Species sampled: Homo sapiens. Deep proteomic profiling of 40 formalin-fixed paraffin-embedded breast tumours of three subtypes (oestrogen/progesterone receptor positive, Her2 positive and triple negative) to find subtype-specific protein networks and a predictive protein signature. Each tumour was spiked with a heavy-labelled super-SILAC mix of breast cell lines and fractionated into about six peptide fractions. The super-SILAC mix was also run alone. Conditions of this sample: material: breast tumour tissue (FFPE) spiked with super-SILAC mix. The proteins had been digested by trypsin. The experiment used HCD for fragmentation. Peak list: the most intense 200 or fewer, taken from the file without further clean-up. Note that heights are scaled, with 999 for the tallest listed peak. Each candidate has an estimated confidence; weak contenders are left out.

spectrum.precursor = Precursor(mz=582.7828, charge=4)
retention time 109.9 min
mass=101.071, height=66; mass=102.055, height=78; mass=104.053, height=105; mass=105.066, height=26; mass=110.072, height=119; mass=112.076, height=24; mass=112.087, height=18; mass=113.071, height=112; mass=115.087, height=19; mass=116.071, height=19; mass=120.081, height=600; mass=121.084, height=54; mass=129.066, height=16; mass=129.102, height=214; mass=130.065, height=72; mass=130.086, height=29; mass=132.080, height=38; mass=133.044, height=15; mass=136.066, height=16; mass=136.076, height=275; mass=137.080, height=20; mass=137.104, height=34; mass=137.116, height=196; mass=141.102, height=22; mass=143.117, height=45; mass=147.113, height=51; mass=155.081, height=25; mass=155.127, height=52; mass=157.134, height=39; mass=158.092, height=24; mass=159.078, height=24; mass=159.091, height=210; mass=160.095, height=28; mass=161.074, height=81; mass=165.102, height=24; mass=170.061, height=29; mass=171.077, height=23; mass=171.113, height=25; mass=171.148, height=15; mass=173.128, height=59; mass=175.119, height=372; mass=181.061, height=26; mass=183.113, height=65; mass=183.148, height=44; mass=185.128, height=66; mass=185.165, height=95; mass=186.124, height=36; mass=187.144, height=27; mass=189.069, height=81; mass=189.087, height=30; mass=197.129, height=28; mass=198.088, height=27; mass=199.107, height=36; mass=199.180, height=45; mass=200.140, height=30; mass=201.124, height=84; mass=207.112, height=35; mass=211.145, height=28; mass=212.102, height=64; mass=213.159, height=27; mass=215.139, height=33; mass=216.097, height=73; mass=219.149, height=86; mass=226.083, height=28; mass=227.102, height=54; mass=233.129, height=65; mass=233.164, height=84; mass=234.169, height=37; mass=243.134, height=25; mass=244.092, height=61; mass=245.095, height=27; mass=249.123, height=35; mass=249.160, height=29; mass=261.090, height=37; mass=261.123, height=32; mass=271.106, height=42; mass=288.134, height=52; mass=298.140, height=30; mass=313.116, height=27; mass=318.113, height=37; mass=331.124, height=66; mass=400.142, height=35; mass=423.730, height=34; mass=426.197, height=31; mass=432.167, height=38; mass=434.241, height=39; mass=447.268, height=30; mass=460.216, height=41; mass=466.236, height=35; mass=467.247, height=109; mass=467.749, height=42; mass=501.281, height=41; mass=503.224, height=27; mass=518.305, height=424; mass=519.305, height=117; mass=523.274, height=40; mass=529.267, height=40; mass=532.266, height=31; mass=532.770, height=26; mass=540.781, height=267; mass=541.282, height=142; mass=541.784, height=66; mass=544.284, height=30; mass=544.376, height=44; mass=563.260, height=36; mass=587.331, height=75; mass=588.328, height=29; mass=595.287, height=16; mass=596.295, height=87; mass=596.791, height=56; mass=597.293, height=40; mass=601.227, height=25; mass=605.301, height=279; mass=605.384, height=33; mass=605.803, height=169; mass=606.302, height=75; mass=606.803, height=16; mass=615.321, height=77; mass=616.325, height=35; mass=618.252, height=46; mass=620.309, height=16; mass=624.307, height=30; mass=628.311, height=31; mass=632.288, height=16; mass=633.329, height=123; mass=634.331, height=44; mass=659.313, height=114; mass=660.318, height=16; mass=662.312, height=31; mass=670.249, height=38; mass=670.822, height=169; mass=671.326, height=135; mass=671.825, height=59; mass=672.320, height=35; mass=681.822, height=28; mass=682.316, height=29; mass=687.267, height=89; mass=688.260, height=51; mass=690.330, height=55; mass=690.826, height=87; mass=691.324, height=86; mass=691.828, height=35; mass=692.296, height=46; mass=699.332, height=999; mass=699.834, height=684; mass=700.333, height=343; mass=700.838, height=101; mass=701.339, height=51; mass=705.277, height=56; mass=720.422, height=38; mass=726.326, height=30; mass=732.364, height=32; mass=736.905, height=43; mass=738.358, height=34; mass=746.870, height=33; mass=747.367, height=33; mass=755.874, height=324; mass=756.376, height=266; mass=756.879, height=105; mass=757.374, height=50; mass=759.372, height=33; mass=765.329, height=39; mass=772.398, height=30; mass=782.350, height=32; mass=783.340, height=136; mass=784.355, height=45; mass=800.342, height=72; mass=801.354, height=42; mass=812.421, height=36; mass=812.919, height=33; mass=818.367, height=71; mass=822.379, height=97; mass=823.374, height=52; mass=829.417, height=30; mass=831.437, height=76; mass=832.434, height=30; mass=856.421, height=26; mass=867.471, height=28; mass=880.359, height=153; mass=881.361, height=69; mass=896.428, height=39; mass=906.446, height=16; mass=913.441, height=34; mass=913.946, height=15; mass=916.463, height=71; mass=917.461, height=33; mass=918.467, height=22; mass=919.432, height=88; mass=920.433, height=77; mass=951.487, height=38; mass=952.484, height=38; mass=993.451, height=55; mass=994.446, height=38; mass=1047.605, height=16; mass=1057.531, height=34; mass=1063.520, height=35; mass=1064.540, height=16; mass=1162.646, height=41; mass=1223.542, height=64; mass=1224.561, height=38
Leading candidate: WTSQDSLLGMEFSGRDASGKR - 0.99
Calculated monoisotopic mass: 2327.0964 Da; Precursor mass error: +2.4 ppm; Share of listed intensity explained: 62%; Cleavages seen: 15 of 20; Source protein: Fatty acid synthase (FASN, P49327); Position in protein: 1592-1612; Taxon: Homo sapiens; Precursor neutral mass: 2327.102 Da
Peak labels: 175.119 y1 +R; 447.268 y4 +SGK; 518.305 y5 +A; 633.329 y6 +D; 423.730 y8^2+ +GR; 467.247 y9^2+ +S; 540.781 y10^2+ +F; 605.301 y11^2+ +E; 670.822 y12^2+ +M; 699.332 y13^2+ +G; 755.874 y14^2+ +L; 812.421 y15^2+ +L; 913.441 y17^2+ +DS; 288.134 b2 +WT; 503.224 b4 +SQ; 618.252 b5 +D; 705.277 b6 +S; 818.367 b7 +L; 158.092 y1-NH3; 501.281 y5-NH3; 615.321 y6-H2O; 916.463 y9-NH3; 1063.520 y10-NH3; 532.266 y10-NH3^2+; 596.295 y11-H2O^2+; 662.312 y12-NH3^2+; 690.330 y13-H2O^2+; 690.826 y13-NH3^2+; 746.870 y14-H2O^2+; 601.227 b5-NH3; 687.267 b6-H2O; 688.260 b6-NH3; 143.117 internal LG-CO; 159.078 internal AS; 161.074 internal GM-CO; 171.077 internal TS-H2O; 171.113 internal LG; 173.128 internal SL-CO; 183.113 internal SL-H2O; 186.124 internal GK; 189.069 internal GM; 189.087 internal TS; 198.088 internal SQ-H2O; 201.124 internal SL; 216.097 internal SQ; 244.092 internal QD; 261.090 internal ME; 313.116 internal SQD-H2O; 318.113 internal GME; 331.124 internal SQD; 101.071 imm Q; 102.055 imm E; 104.053 imm M; 112.087 imm R-NH3; 120.081 imm F; 159.091 imm W; 121.084 imm F iso1; 160.095 imm W iso1; 467.749 y9^2+ iso1; 519.305 y5 iso1; 532.770 y10-NH3^2+ iso1; 541.282 y10^2+ iso1; 541.784 y10^2+ iso2; 596.791 y11-H2O^2+ iso1; 597.293 y11-H2O^2+ iso2; 605.803 y11^2+ iso1; 606.302 y11^2+ iso2; 606.803 y11^2+ iso3; 616.325 y6-H2O iso1; 634.331 y6 iso1; 671.326 y12^2+ iso1; 671.825 y12^2+ iso2; 691.324 y13-NH3^2+ iso1; 691.828 y13-NH3^2+ iso2; 699.834 y13^2+ iso1; 700.333 y13^2+ iso2; 700.838 y13^2+ iso3; 747.367 y14-H2O^2+ iso1; 756.376 y14^2+ iso1; 756.879 y14^2+ iso2; 757.374 y14^2+ iso3; 812.919 y15^2+ iso1; 913.946 y17^2+ iso1; 917.461 y9-NH3 iso1; 918.467 y9-NH3 iso2